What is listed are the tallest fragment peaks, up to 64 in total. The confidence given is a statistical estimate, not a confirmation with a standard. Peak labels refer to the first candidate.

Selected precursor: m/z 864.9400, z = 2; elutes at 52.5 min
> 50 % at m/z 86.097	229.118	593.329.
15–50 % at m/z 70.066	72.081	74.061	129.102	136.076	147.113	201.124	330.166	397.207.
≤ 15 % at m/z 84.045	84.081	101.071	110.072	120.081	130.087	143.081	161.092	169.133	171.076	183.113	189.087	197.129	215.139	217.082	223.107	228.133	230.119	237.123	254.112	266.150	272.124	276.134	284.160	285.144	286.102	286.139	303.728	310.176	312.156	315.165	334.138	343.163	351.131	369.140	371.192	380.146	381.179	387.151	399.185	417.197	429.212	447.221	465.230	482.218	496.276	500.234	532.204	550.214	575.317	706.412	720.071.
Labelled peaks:
147.11	y1
310.18	y2
397.21	y3
496.28	y4
593.33	y5
706.41	y6
229.12	b2
330.17	b3
417.20	b4
129.10	y1-H2O
130.09	y1-NH3
575.32	y5-H2O
312.16	b3-H2O
399.19	b4-H2O
500.23	b5-H2O
201.12	a2
161.09	internal TS-CO
169.13	internal PV-CO
171.08	internal TS-H2O
189.09	internal TS
197.13	internal PV
217.08	internal DT
228.13	internal GGI
266.15	internal PVS-H2O
284.16	internal PVS
343.16	internal DGGI
380.15	internal TYD
447.22	internal PVSY
70.07	imm(P)
72.08	imm(V)
74.06	imm(T)
84.08	imm(K-NH3)
86.10	imm(L/I)
136.08	imm(Y)
Candidate: IDTSTYDGGIIPVSYK
ID confidence: confident
Modifications: none
Elemental formula: C78H121N17O27
Mass error: +2.1 ppm
Cleavages seen: 9 of 15
Source protein: Gram-positive cocci surface proteins LPxTG domain-containing protein (R53137_KAKDMLNK_01483, A0ABM9N162)
Measured neutral mass: 1727.865 Da

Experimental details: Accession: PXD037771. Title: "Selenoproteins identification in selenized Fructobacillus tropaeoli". The sample comes from Fructobacillus tropaeoli. Recorded for this sample: strain: CRL 2034; material: cell-free extract; medium: MRSf; time: 24 h growth; extract: size-exclusion chromatography selenium peak fraction, trypsin digest. The proteins underwent trypsin digestion. The measurements used Q Exactive HF as the mass spectrometer and HCD for fragmentation.